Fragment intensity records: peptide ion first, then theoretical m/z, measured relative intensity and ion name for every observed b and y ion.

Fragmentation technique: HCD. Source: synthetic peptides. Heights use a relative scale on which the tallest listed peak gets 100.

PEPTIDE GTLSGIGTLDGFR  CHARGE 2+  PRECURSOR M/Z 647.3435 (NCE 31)
159.076(7.0) (b2);
175.119(9.0) (y1);
272.160(3.0) (b3);
359.193(8.0) (b4);
379.209(25.0) (y3);
416.214(7.0) (b5);
439.740(1.0) (y8++);
494.236(8.0) (y4);
511.767(1.0) (y10++);
529.298(4.0) (b6);
568.309(4.0) (y11++);
607.320(10.0) (y5);
708.367(15.0) (y6);
765.389(100.0) (y7);
878.473(17.0) (y8);
935.495(45.0) (y9);
1022.527(47.0) (y10);
1135.611(6.0) (y11)

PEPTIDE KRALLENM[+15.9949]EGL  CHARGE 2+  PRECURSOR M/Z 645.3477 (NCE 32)
132.102(32.7) (y1);
189.123(42.3) (y2);
285.203(17.3) (b2);
318.166(9.6) (y3);
356.240(9.6) (b3);
413.251(36.5) (b7++);
465.201(19.2) (y4);
469.325(44.2) (b4);
486.768(75.0) (b8++);
551.290(98.1) (b9++);
579.244(17.3) (y5);
579.800(73.1) (b10++);
582.409(86.5) (b5);
708.287(3.8) (y6);
711.451(100.0) (b6);
821.371(3.8) (y7);
825.494(78.9) (b7);
972.530(32.7) (b8);
1101.572(15.4) (b9);
1158.594(9.6) (b10);
1161.593(5.8) (y10)

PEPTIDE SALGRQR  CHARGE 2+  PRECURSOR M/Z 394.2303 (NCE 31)
159.076(77.3) (b2);
175.119(100.0) (y1);
243.145(9.4) (b5++);
258.654(11.3) (y4++);
272.160(7.6) (b3);
303.178(20.8) (y2);
315.196(34.0) (y5++);
350.714(26.4) (y6++);
485.283(43.4) (b5);
516.300(18.9) (y4);
629.384(18.9) (y5);
700.421(1.9) (y6)

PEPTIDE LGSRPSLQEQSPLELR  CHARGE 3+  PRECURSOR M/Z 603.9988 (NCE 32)
171.113(7.0) (b2);
175.119(11.0) (y1);
288.203(24.0) (y2);
299.669(2.0) (b6++);
314.195(38.0) (y5++);
356.211(7.0) (b7++);
357.711(7.0) (y6++);
414.246(12.0) (b4);
417.246(15.0) (y3);
420.240(23.0) (b8++);
484.762(19.0) (b9++);
530.330(15.0) (y4);
548.791(6.0) (b10++);
592.307(8.0) (b11++);
598.331(14.0) (b6);
627.382(100.0) (y5);
711.415(38.0) (b7);
714.414(66.0) (y6);
820.442(6.0) (y14++);
839.473(32.0) (b8);
842.473(23.0) (y7);
848.952(17.0) (y15++);
968.516(21.0) (b9);
971.516(20.0) (y8);
1096.575(5.0) (b10);
1099.574(1.0) (y9);
1183.607(5.0) (b11)

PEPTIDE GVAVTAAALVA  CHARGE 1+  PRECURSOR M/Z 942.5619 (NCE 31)
228.134(44.0) (b3);
327.203(36.0) (b4);
428.250(29.0) (b5);
499.287(31.0) (b6);
570.325(44.0) (b7);
641.362(100.0) (b8);
754.446(39.0) (b9)

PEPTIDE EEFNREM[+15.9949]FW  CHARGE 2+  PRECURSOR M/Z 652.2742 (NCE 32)
205.097(100.0) (y1);
259.092(30.0) (b2);
352.166(49.0) (y2);
403.177(2.0) (b6++);
476.695(2.0) (b7++);
499.201(4.0) (y3);
523.232(2.0) (y7++);
676.305(11.0) (b5);
784.345(11.0) (y5);
805.348(19.0) (b6);
898.388(21.0) (y6);
952.383(38.0) (b7);
1045.456(33.0) (y7);
1099.451(15.0) (b8);
1174.499(3.0) (y8)

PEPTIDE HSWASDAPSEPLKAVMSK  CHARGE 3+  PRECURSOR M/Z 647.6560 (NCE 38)
147.113(63.0) (y1);
225.098(97.0) (b2);
234.145(58.0) (y2);
365.185(34.0) (y3);
411.178(31.0) (b3);
437.265(20.0) (y8++);
464.254(22.0) (y4);
482.215(29.0) (b4);
535.291(56.0) (y5);
569.247(6.0) (b5);
593.829(5.0) (y11++);
629.347(5.0) (y12++);
663.386(41.0) (y6);
684.274(96.0) (b6);
755.311(100.0) (b7);
776.470(19.0) (y7);
873.523(83.0) (y8);
1002.565(8.0) (y9);
1089.597(14.0) (y10);
1186.650(26.0) (y11)

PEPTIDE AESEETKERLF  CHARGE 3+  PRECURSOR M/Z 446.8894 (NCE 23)
166.086(4.0) (y1);
201.087(14.0) (b2);
397.232(3.0) (y6++);
461.753(2.0) (y7++);
526.275(3.0) (y8++);
564.314(2.0) (y4);
569.791(100.0) (y9++);
634.312(25.0) (y10++);
793.457(1.0) (y6)

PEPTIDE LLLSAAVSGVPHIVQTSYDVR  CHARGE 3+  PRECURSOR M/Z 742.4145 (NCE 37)
175.119(13.0) (y1);
227.175(69.0) (b2);
274.187(100.0) (y2);
340.259(4.0) (b3);
389.214(2.0) (y3);
427.292(2.0) (b4);
552.278(2.0) (y4);
609.317(12.0) (y10++);
639.310(5.0) (y5);
657.844(31.0) (y11++);
735.889(1.0) (y13++);
740.357(10.0) (y6);
779.405(4.0) (y14++);
828.939(1.0) (y15++);
864.457(2.0) (y16++);
868.416(18.0) (y7);
899.976(1.0) (y17++);
943.492(3.0) (y18++);
967.484(47.0) (y8);
1000.034(2.0) (y19++);
1080.568(33.0) (y9);
1217.627(10.0) (y10);
1314.680(69.0) (y11);
1413.749(2.0) (y12);
1470.770(4.0) (y13);
1557.802(7.0) (y14);
1656.870(1.0) (y15)

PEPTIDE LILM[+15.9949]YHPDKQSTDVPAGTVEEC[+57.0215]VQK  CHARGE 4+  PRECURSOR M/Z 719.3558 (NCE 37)
147.113(31.0) (y1);
227.175(61.0) (b2);
275.171(28.0) (y2);
340.259(11.0) (b3);
374.240(16.0) (y3);
487.295(8.0) (b4);
534.270(37.0) (y4);
609.295(12.0) (y11++);
663.313(59.0) (y5);
664.318(20.0) (y18+++);
716.343(13.0) (y13++);
722.369(4.0) (b12++);
779.882(16.0) (b13++);
787.417(30.0) (b6);
792.356(100.0) (y6);
834.394(4.0) (b22+++);
874.412(4.0) (y16++);
891.424(36.0) (y7);
992.472(8.0) (y8);
999.497(6.0) (b8);
1049.493(21.0) (y9);
1120.530(13.0) (y10);
1217.583(13.0) (y11);
1431.678(7.0) (y13)

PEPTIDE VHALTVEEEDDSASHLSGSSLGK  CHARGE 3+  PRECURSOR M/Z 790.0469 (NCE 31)
147.113(20.0) (y1);
204.134(31.0) (y2);
237.135(100.0) (b2);
308.172(78.0) (b3);
404.250(7.0) (y4);
421.256(13.0) (b4);
443.243(10.0) (y9++);
486.759(10.0) (y10++);
522.303(9.0) (b5);
548.304(14.0) (y6);
635.336(32.0) (y7);
745.342(13.0) (y15++);
748.420(18.0) (y8);
750.414(10.0) (b7);
809.863(9.0) (y16++);
810.860(6.0) (b15++);
867.402(42.0) (b16++);
874.384(15.0) (y17++);
923.919(19.0) (y18++);
972.511(16.0) (y10);
974.443(23.0) (y19++);
1030.985(13.0) (y20++);
1066.503(16.0) (y21++);
1123.527(6.0) (b10);
1130.580(9.0) (y12);
1360.634(14.0) (y14);
1489.677(8.0) (y15)